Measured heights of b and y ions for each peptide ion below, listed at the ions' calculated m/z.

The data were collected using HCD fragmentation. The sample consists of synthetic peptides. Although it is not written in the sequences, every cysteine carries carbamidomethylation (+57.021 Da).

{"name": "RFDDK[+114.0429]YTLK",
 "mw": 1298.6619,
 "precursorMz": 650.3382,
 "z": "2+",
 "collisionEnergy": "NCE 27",
 "peaks": [[147.113, 71, "y1"], [260.197, 47, "y2"], [304.177, 4, "b2"], [361.245, 28, "y3"], [419.204, 31, "b3"], [470.220, 4, "b6(2+)"], [520.743, 23, "b7(2+)"], [524.308, 10, "y4"], [534.231, 100, "b4"], [577.285, 27, "b8(2+)"], [766.446, 62, "y5"], [776.369, 18, "b5"], [881.473, 22, "y6"], [939.432, 31, "b6"], [996.500, 12, "y7"], [1040.480, 56, "b7"], [1143.568, 5, "y8"], [1153.564, 74, "b8"]]}

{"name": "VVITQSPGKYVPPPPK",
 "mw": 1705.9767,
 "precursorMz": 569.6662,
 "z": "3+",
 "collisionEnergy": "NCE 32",
 "peaks": [[147.113, 2, "y1"], [199.144, 57, "b2"], [244.166, 9, "y2"], [268.166, 6, "y5(2+)"], [312.228, 2, "b3"], [341.218, 39, "y3"], [438.271, 26, "y4"], [535.324, 78, "y5"], [537.303, 2, "b10(2+)"], [540.316, 15, "y10(2+)"], [583.832, 16, "y11(2+)"], [628.366, 1, "b6"], [634.392, 3, "y6"], [647.861, 11, "y12(2+)"], [698.385, 47, "y13(2+)"], [754.927, 100, "y14(2+)"], [797.456, 4, "y7"], [804.461, 14, "y15(2+)"], [910.536, 2, "b9"], [982.572, 4, "y9"], [1073.599, 6, "b10"], [1079.625, 25, "y10"], [1166.657, 11, "y11"], [1294.715, 2, "y12"]]}

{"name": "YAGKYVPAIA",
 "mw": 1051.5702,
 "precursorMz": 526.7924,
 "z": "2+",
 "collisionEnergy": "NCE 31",
 "peaks": [[203.139, 22, "y2"], [235.108, 7, "b2"], [371.229, 12, "y4"], [390.208, 12, "b7(2+)"], [420.224, 5, "b4"], [425.727, 9, "b8(2+)"], [482.269, 2, "b9(2+)"], [583.287, 6, "b5"], [682.356, 27, "b6"], [779.409, 2, "b7"], [818.477, 5, "y8"], [850.446, 100, "b8"], [889.514, 2, "y9"], [963.530, 3, "b9"]]}

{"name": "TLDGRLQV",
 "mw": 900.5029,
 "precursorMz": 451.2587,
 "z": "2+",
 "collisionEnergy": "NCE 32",
 "peaks": [[118.086, 2, "y1"], [215.139, 9, "b2"], [246.145, 1, "y2"], [543.289, 2, "b5"], [572.352, 23, "y5"], [687.378, 100, "y6"], [784.431, 2, "b7"], [800.462, 7, "y7"]]}